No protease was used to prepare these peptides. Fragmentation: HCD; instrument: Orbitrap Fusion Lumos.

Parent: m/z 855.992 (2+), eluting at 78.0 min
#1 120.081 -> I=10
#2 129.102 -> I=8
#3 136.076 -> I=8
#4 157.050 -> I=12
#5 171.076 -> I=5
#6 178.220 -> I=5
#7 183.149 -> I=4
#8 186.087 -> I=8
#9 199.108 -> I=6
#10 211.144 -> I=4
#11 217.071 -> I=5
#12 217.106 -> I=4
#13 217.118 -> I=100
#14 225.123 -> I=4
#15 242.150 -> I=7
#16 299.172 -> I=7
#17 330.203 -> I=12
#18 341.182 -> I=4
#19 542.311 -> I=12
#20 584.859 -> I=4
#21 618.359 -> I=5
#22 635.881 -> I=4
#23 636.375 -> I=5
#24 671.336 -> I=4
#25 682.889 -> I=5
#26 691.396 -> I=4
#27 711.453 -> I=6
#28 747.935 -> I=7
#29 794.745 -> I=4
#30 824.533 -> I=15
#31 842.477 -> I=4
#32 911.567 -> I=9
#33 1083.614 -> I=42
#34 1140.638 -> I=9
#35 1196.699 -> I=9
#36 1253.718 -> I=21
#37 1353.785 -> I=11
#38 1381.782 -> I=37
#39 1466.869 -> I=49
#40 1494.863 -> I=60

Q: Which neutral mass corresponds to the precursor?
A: The m/z less the proton mass (1.00728), all multiplied by 2, is 1709.969 Da.

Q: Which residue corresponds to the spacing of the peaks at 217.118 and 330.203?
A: The gap amounts to 113.085; the matching residue is leucine or isoleucine (L/I) at residue mass 113.084.

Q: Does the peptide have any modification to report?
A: None.

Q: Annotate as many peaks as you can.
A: {"LP-CO internal": 183.149, "GQ internal": 186.087, "y2-H2O": 199.108, "LP internal": 211.144, "y2": 217.118, "b2-NH3": 225.123, "b2": 242.150, "LGQ internal": 299.172, "y3": 330.203, "b10 2+": 542.311, "b12-H2O 2+": 618.359, "b13 2+": 691.396, "b6": 711.453, "b14 2+": 747.935, "b7": 824.533, "b8": 911.567, "b10": 1083.614, "b11": 1196.699, "b12": 1253.718, "a13": 1353.785, "b13": 1381.782, "a14": 1466.869, "b14": 1494.863}

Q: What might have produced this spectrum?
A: IQTLRVLSGDLGQLPT (0.99)

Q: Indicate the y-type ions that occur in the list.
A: y2 and y3.

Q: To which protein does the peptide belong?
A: Phosphoenolpyruvate carboxykinase [GTP], mitochondrial (PCK2, Q16822), residues 27 to 42.

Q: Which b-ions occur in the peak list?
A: b2, b6, b7, b8, b10, b11, b12, b13 and b14.

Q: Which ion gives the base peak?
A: Ion: y2. m/z: 217.118. Corresponds to the last 2 residues (PT), charge 1+.